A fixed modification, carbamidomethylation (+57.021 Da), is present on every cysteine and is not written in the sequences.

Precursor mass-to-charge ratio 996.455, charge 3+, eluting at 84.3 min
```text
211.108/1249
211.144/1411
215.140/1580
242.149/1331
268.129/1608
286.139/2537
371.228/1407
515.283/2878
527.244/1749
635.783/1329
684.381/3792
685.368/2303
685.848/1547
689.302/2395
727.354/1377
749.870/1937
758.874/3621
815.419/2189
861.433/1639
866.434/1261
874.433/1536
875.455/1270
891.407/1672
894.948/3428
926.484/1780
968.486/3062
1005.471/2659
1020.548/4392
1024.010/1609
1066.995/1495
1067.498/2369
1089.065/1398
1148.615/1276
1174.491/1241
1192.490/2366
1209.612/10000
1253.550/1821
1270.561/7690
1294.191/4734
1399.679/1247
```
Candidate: TICWDTNTAEIVAELPAGNNWNFDVH - low, 60%
Neutral mass: 2986.343 Da
Peak identities:
```text
211.108/1249 none
211.144/1411 none
215.140/1580 b(2)
242.149/1331 none
268.129/1608 none
286.139/2537 none
371.228/1407 none
515.283/2878 none
527.244/1749 none
635.783/1329 y(11)²⁺
684.381/3792 none
685.368/2303 none
685.848/1547 none
689.302/2395 none
727.354/1377 none
749.870/1937 none
758.874/3621 none
815.419/2189 none
861.433/1639 none
866.434/1261 none
874.433/1536 none
875.455/1270 none
891.407/1672 none
894.948/3428 none
926.484/1780 none
968.486/3062 none
1005.471/2659 none
1020.548/4392 none
1024.010/1609 none
1066.995/1495 none
1067.498/2369 none
1089.065/1398 none
1148.615/1276 none
1174.491/1241 b(10)-H2O
1192.490/2366 b(10)
1209.612/10000 none
1253.550/1821 y(11)-NH3
1270.561/7690 y(11)
1294.191/4734 none
1399.679/1247 none
```

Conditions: Conditions of this sample: organism: Arabidopsis thaliana; strain: Columbia; material: leaf apoplastic fluid; genotype: wild type; extract: Lys-C/trypsin digest. Proteins were digested with trypsin. Recorded with HCD fragmentation (instrument: Q Exactive).